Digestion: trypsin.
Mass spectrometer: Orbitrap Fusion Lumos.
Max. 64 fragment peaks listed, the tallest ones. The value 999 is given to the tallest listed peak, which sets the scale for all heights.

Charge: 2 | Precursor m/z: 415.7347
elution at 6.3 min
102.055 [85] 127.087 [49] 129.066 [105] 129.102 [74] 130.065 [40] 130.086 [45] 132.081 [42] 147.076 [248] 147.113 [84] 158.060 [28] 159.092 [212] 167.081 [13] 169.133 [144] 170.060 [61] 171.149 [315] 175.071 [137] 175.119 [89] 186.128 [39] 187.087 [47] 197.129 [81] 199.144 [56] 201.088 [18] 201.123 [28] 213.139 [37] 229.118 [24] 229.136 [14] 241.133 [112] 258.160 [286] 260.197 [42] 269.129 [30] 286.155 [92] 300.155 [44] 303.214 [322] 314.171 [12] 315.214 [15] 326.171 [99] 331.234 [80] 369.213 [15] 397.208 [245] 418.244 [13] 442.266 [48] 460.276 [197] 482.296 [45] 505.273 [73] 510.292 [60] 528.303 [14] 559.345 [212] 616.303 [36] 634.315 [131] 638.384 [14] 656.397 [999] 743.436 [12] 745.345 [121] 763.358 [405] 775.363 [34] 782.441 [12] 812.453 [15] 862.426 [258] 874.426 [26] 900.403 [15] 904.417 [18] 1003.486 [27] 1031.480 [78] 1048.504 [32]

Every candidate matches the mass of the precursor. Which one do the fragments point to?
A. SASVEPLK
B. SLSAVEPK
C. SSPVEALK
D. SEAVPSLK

Which one? C, SSPVEALK. Match counts for b and y ions: 3 for A, 3 for B, 8 for C and 3 for D.

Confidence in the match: confident, 99%
Peak identities:
| m/z | ion |
|---|---|
| 147.11 | y1 |
| 260.20 | y2 |
| 331.23 | y3 |
| 460.28 | y4 |
| 559.35 | y5 |
| 656.40 | y6 |
| 743.44 | y7 |
| 175.07 | b2 |
| 129.10 | y1-H2O |
| 130.09 | y1-NH3 |
| 442.27 | y4-H2O |
| 638.38 | y6-H2O |
| 147.08 | a2 |
| 300.16 | int(VEA) |
| 314.17 | int(EAL) |
| 326.17 | int(PVE) |
| 397.21 | int(PVEA) |
| 510.29 | int(PVEAL) |
| 102.06 | immonium E |